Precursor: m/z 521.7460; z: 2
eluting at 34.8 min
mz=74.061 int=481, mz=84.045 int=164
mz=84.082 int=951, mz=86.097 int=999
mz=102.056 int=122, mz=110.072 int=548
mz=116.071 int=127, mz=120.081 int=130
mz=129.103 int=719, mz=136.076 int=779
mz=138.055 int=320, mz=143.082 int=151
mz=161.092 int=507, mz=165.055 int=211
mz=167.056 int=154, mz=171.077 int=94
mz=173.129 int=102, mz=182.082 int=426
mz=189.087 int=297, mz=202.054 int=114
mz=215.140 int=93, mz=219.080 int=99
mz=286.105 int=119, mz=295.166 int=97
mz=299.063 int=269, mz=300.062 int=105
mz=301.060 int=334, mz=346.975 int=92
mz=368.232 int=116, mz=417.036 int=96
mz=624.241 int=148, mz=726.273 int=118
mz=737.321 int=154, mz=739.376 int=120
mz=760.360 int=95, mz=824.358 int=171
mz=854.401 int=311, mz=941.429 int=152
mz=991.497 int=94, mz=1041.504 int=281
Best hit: TSDEQNHLV
Confidence: 0.99
Also possible: none found
Theoretical neutral mass: 1041.4727 Da
Share of listed intensity explained: 39%
Neutral mass: 1041.477 Da
Residues whose order the peaks leave open: E4-N6, H7-V9
Fragment matches:
- a1, 74.061
- imm. E-H2O, 84.045
- imm. L/I, 86.097
- imm. E, 102.056
- imm. H, 110.072
- a2, 161.092
- b2-H2O, 171.077
- b2, 189.087
- b3-H2O, 286.105
- y3, 368.232
- y6, 739.376
- y7, 854.401
- y8, 941.429

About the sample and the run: The sample was prepared from Homo sapiens. Recorded for this sample: extract: MHC class I immunoprecipitated peptides. Protease: none. Instrument: orbitrap.